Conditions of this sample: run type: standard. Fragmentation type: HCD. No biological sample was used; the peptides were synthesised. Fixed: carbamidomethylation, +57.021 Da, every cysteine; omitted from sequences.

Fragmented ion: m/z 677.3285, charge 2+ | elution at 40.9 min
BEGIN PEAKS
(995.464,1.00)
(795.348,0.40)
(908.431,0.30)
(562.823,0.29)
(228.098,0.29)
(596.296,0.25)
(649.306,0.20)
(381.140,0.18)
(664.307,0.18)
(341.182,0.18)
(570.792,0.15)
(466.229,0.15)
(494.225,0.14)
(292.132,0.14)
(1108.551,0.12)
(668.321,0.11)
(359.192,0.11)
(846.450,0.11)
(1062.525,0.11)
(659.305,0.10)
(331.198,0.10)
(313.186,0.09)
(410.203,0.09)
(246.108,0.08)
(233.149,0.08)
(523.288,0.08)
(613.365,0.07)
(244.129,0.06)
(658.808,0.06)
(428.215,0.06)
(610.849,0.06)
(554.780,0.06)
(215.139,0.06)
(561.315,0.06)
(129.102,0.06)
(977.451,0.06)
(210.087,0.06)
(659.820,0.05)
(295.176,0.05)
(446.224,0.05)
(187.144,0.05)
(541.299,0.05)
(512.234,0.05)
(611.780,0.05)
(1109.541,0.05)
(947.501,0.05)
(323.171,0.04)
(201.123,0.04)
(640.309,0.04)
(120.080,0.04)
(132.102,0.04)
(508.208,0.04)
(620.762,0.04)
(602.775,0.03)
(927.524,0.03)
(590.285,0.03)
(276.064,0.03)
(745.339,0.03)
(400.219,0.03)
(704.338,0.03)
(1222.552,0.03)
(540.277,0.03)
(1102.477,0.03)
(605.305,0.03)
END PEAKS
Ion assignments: y(1)+ = 132.10; internal TI-CO = 187.14; internal IS = 201.12; internal TI = 215.14; b(3)-H2O+ = 228.10; b(3)+ = 246.11; internal DC = 276.06; y(2)+ = 292.13; a(4)+ = 331.20; b(4)-H2O+ = 341.18; b(4)+ = 359.19; b(5)-H2O+ = 428.22; b(5)+ = 446.22; y(4)+ = 508.21; b(6)-H2O+ = 541.30; y(9)++ = 554.78; y(10)-H2O++ = 596.30; b(11)-H2O++ = 602.78; y(10)++ = 605.31; b(11)++ = 611.78; y(11)-NH3++ = 640.31; y(5)+ = 664.31; prec-H2O++ = 668.32; y(6)+ = 795.35; b(8)+ = 846.45; y(7)+ = 908.43; b(9)+ = 947.50; y(8)-H2O+ = 977.45; y(8)+ = 995.46; b(10)+ = 1062.53; y(9)+ = 1108.55; b(11)+ = 1222.55
Likeliest peptide: GSTISLMRTDCL
Reliability: 0.99
Modifications: only the fixed ones; Formula: C54H96N16O20S2; Bond coverage: 10 of 11; Residues the ladder does not order: G1-S2